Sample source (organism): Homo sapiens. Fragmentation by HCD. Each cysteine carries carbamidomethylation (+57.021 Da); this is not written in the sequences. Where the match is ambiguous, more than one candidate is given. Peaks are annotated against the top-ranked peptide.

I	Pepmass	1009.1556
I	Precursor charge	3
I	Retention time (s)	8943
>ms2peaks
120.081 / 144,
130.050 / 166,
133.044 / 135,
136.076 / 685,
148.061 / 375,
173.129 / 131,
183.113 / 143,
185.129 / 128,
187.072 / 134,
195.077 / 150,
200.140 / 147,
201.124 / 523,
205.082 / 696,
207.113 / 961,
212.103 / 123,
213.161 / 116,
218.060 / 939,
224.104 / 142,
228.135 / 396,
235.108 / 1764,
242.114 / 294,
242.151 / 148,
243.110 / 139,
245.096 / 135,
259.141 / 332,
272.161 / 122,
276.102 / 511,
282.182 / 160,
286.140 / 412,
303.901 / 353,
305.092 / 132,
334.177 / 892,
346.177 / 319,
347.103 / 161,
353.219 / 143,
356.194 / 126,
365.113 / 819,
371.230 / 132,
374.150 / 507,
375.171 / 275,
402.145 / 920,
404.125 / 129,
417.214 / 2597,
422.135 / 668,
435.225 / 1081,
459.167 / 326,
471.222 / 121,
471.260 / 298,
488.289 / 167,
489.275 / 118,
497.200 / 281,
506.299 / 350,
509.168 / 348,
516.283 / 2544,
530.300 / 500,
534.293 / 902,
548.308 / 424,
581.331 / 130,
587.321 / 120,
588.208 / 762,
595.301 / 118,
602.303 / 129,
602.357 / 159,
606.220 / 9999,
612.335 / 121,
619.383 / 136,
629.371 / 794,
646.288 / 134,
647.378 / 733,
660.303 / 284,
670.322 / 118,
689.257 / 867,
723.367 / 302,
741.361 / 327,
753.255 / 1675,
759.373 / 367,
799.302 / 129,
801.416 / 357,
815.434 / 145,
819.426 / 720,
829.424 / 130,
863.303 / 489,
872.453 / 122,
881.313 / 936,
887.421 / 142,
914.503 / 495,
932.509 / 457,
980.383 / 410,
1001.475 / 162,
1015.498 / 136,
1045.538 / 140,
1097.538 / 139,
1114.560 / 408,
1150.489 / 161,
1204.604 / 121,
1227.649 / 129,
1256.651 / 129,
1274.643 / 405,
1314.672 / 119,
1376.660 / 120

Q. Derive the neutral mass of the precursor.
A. The expression (m/z − 1.00728) × 3 evaluates to 3024.445 Da.

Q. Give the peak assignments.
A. 148.06 y1 +E; 205.08 y2 +G; 365.11 y3 +C; 422.14 y4 +G; 509.17 y5 +S; 606.22 y6 +P; 753.26 y7 +M(ox); 881.31 y8 +Q; 980.38 y9 +V; 1150.49 y11 +GL; 235.11 b2 +AY; 334.18 b3 +V; 435.23 b4 +T; 534.29 b5 +V; 647.38 b6 +L; 819.43 b8 +GD; 932.51 b9 +I; 130.05 y1-H2O; 187.07 y2-H2O; 347.10 y3-H2O; 404.13 y4-H2O; 588.21 y6-H2O; 689.26 y7-CH4SO; 863.30 y8-H2O; 417.21 b4-H2O; 516.28 b5-H2O; 629.37 b6-H2O; 801.42 b8-H2O; 914.50 b9-H2O; 1045.54 b10-H2O; 1274.64 b13-H2O; 207.11 a2; 506.30 a5; 619.38 a6; 173.13 VT-CO internal; 183.11 VT-H2O internal; 185.13 AL internal; 200.14 NL-CO internal; 201.12 VT internal; 213.16 VL internal; 218.06 GC internal; 224.10 PSG-H2O internal; 228.14 NL internal; 242.11 PSG internal; 242.15 LQ internal; 243.11 QN internal; 245.10 M(ox)P internal; 276.10 QM(ox) internal; 286.14 LGD internal; 305.09 SGC internal; 356.19 LQN internal; 371.23 TVLG internal; 375.17 VQM(ox) internal; 402.15 PSGC internal; 459.17 PSGCG internal; 471.22 QNLD internal; 133.04 immonium C(cam); 136.08 immonium Y

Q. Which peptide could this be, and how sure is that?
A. AYVTVLGDIMGTALQNLDGLVQM(ox)PSGCGE (almost certain)

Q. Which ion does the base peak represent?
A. The peak at m/z 606.220 belongs to y6, i.e. the last 6 residues (PSGCGE), charge 1+.

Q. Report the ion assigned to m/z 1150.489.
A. Identity of m/z 1150.489: y11 - the last 11 residues (GLVQMPSGCGE), charge 1+.